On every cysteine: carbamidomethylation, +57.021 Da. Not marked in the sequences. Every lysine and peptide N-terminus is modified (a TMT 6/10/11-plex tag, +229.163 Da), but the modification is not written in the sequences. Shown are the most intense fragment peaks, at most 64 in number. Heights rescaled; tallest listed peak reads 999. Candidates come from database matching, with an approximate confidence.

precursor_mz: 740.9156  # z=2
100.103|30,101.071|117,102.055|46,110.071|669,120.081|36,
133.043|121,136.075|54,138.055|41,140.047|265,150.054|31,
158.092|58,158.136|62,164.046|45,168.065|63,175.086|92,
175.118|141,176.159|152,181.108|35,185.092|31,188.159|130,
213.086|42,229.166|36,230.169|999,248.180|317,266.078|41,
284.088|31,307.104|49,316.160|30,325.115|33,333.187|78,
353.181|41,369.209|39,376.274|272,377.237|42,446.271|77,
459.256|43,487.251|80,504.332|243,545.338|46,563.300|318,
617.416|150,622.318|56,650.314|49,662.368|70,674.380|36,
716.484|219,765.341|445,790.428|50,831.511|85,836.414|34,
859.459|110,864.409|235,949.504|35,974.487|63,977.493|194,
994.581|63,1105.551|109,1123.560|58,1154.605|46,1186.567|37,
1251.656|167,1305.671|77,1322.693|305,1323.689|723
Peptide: PCYDVIQK, probability 99%
Mods: only the fixed ones | Elemental formula: C61[13C]8H111N13[15N]2O18S | Calculated monoisotopic mass: 1479.8161 Da | Error: +0.3 ppm | Intensity explained: 43% | From protein: Laminin subunit gamma-1 (NEMVEDRAFT_v1g119462, A7SIF3) | Residues: 1017-1024 | Taxon: Nematostella vectensis | Peptide ends: one end was not made by the enzyme | Order not fixed by the main ion series: none
Fragment matches:
imm Q: 101.071
imm C(cam): 133.043
imm Y: 136.075
tag ion: 230.169
y1: 376.274
a2: 459.256
b2: 487.251
y2: 504.332
y3: 617.416
a3: 622.318
b3: 650.314
y4: 716.484
b4: 765.341
y5: 831.511
a5: 836.414
b5: 864.409
a6: 949.504
b6: 977.493
y6: 994.581
b7: 1105.551
y7: 1154.605

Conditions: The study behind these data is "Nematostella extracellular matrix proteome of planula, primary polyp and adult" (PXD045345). Biological source: Nematostella vectensis. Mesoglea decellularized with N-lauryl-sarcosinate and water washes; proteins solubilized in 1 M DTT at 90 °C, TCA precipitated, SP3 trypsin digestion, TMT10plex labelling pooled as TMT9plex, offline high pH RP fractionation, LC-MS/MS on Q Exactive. Recorded for this sample: material: decellularized mesoglea (extracellular matrix). Digested with trypsin. Spectra were acquired on Q Exactive.